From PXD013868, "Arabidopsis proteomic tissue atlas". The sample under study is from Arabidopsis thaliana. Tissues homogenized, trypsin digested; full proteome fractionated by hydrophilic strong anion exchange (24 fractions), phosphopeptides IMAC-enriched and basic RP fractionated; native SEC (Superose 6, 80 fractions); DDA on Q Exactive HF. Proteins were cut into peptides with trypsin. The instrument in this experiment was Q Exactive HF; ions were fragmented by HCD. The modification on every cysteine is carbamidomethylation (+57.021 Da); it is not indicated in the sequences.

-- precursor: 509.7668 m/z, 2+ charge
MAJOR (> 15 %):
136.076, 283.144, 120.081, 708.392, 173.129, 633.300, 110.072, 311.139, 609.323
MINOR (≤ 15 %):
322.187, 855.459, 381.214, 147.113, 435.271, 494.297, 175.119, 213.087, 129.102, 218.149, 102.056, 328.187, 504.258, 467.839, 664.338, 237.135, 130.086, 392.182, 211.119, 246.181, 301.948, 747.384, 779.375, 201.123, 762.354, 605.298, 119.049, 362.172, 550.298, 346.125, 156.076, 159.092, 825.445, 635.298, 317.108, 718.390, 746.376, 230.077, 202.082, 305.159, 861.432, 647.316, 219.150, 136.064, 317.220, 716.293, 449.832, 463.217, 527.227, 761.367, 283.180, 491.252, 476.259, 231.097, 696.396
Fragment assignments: {"y1+": 147.11, "y2+": 218.15, "y3+": 381.21, "y4+": 494.30, "y5+": 609.32, "y6+": 708.39, "y7+": 855.46, "b2+": 311.14, "y1-H2O+": 129.10, "y1-NH3+": 130.09, "y2-NH3+": 201.12, "a2+": 283.14, "VDL internal": 328.19, "FVD internal": 362.17, "DLY internal": 392.18, "DLYA internal": 463.22, "VDLY internal": 491.25, "Imm-F": 120.08, "Imm-Y": 136.08}
Leading candidate: YFVDLYAK, 99%
Precursor error: +1.9 ppm | Explained intensity: 59% | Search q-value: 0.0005 | Observed mass: 1017.519 Da